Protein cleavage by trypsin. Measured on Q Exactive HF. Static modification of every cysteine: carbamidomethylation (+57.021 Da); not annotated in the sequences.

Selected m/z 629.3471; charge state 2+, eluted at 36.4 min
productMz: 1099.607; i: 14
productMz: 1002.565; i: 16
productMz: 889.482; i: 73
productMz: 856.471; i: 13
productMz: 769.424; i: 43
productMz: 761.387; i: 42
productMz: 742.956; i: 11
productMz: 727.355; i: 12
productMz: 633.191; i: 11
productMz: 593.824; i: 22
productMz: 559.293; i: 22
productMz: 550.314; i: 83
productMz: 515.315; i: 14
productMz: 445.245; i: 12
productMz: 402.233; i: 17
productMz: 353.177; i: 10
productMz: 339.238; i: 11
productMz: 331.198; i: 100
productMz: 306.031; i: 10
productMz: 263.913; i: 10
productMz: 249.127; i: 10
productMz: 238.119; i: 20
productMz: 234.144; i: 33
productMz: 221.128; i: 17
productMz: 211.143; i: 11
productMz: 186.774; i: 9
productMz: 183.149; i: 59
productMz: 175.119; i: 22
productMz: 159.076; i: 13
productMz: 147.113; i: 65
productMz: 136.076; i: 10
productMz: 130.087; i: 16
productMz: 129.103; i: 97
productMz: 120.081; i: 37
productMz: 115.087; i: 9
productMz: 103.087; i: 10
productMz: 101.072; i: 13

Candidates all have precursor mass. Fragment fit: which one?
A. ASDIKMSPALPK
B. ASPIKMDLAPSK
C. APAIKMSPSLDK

The peptide is ASPIKMDLAPSK (B). Matched ions (b and y): 5 for A, 13 for B and 2 for C.

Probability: 99%
What each peak is: y1-H2O = 129.103, y1-NH3 = 130.087, y1 = 147.113, b2 = 159.076, internal PI-CO = 183.149, internal PI = 211.143, y2 = 234.144, b3-H2O = 238.119, y3 = 331.198, internal PIK = 339.238, y4 = 402.233, y8++ = 445.245, y5 = 515.315, y10++ = 550.314, y11++ = 593.824, y7 = 761.387, y8 = 889.482, y9 = 1002.565, y10 = 1099.607